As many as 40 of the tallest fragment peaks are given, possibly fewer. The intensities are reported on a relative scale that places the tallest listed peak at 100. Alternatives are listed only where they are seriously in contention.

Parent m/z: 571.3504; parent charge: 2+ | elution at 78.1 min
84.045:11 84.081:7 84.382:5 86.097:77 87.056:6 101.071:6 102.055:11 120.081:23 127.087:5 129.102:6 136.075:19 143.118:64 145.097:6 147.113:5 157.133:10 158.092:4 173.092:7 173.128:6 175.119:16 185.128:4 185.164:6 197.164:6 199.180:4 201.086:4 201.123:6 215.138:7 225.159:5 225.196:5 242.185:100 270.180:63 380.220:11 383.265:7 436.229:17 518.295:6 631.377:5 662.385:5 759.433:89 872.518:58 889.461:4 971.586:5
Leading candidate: (+57.02)-LVLPSLISSR, moderate
Measured neutral mass: 1140.686 Da
Interpreted peaks: 175.119 [y1]; 662.385 [y6]; 759.433 [y7]; 380.220 [y7^2]; 872.518 [y8]; 971.586 [y9]; 270.180 [b2]; 383.265 [b3]; 158.092 [y1-17]; 143.118 [a1]; 242.185 [a2]; 173.128 [internal-SL-28]; 201.123 [internal-SL]; 86.097 [imm. L/I]

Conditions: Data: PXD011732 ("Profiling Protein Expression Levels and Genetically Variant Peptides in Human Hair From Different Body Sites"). The sample originates from Homo sapiens. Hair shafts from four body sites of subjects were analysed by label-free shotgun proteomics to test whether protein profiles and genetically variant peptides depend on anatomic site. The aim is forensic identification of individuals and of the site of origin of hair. The digestion used trypsin. Fragmentation was carried out by HCD, with Q Exactive as the instrument.